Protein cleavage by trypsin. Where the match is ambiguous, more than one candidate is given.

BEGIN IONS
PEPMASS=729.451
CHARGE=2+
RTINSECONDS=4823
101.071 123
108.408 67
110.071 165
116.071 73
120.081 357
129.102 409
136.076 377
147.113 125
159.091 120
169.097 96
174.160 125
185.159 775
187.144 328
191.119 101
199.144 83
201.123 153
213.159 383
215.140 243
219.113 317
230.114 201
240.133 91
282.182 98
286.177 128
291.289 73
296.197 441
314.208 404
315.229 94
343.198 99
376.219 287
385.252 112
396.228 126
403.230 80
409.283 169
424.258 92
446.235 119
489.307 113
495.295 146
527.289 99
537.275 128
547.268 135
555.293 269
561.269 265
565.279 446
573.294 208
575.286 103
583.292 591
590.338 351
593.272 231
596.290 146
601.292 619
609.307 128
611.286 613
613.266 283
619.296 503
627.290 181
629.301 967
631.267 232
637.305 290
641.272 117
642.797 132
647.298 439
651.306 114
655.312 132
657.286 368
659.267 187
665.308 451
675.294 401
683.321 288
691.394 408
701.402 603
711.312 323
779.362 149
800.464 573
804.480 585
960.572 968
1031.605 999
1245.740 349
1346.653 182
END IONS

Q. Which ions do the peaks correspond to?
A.
147.113 y1 +K
376.219 y3 +TQ
489.307 y4 +L
691.394 y6 +TT
804.480 y7 +L
960.572 y9 +GV
1031.605 y10 +A
1245.740 y12 +TL
213.159 b2 +LV
314.208 b3 +T
129.102 y1-H2O
296.197 b3-H2O
409.283 b4-H2O
286.177 int TLA
343.198 int LTQ
101.071 imm. Q

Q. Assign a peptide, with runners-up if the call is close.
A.
#1 LVTLAGVLTTLTQK | 99%

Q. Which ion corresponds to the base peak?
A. m/z 1031.605 is assigned as y10, that is, the last 10 residues (AGVLTTLTQK), charge 1+.

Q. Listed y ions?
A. y1, y3, y4, y6, y7, y9, y10 and y12.

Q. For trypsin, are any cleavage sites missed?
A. None.